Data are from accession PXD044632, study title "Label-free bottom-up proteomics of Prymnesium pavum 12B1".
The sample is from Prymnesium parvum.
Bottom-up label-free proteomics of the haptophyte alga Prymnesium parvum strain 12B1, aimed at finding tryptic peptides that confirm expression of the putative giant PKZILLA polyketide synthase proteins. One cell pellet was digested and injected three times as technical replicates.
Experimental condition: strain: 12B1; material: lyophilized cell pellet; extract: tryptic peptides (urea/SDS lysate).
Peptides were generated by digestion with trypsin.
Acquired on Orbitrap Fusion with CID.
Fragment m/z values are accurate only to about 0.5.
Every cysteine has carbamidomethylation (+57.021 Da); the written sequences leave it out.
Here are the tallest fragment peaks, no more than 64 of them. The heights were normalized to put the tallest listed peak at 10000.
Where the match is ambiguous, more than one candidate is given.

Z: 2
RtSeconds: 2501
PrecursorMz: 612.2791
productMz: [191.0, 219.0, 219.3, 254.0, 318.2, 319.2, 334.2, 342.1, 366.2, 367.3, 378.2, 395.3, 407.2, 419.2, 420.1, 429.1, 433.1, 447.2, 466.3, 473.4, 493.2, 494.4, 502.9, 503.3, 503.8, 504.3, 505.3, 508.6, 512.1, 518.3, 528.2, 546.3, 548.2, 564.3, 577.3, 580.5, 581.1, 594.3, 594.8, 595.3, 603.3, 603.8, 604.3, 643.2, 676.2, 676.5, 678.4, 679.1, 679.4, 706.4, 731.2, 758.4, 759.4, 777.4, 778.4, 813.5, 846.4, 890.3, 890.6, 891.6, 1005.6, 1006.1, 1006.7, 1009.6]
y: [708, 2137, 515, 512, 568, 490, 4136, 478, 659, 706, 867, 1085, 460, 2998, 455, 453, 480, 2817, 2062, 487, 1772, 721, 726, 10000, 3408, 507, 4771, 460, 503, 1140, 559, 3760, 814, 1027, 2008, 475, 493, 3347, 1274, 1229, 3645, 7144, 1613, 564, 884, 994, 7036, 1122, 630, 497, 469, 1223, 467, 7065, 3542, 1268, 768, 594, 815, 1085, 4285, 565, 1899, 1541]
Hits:
1) SMDIVNADGSSK (prob. 0.99)
Mods: none | Calculated monoisotopic mass: 1222.5500 Da | Share of listed intensity explained: 57% | Cleavages seen: 7 of 11 | Protein match: Succinate dehydrogenase [ubiquinone] cytochrome b small subunit (AB1Y20_009738, A0AB34K567) | Specificity: one end was not made by the enzyme
What each peak is: b2 at 219.0, b3 at 334.2, y4 at 378.2, a4 at 419.2, b4-18 at 429.1, b4 at 447.2, y5 at 493.2, y5 iso1 at 494.4, y10^2 at 503.3, a5 at 518.3, b5-18 at 528.2, b5 at 546.3, y6 at 564.3, parent-18^2 at 603.8, b6-17 at 643.2, y7 at 678.4, y8 at 777.4, y8 iso1 at 778.4, b8 at 846.4, y9 at 890.6, y10 at 1005.6